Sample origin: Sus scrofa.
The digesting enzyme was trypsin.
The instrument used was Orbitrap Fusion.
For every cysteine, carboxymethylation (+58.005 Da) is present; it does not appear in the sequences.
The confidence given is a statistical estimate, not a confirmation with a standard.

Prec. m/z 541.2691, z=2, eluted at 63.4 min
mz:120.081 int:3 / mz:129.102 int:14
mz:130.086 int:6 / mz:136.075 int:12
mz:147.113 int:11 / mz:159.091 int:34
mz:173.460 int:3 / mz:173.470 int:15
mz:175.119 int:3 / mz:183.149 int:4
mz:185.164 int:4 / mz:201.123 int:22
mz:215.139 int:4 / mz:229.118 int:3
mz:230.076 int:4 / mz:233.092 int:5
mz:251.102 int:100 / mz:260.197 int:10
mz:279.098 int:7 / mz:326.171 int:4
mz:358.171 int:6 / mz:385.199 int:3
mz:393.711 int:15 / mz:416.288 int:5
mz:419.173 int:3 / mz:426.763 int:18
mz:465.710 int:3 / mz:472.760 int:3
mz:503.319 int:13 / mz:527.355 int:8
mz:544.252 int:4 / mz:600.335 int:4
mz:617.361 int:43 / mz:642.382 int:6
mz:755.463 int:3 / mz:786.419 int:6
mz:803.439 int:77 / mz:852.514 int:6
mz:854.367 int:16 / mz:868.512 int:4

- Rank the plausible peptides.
  DYWNSGVIK
ID confidence: 99%

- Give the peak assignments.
  y1 +K (147.113) | y2 +I (260.197) | y4 +GV (416.288) | y5 +S (503.319) | y6 +N (617.361) | y7 +W (803.439) | b2 +DY (279.098) | y1-H2O (129.102) | y1-NH3 (130.086) | y6-NH3 (600.335) | y7-NH3 (786.419) | y7-NH3^2+ (393.711) | a2 (251.102) | internal NSGV (358.171) | Y immonium (136.075) | W immonium (159.091)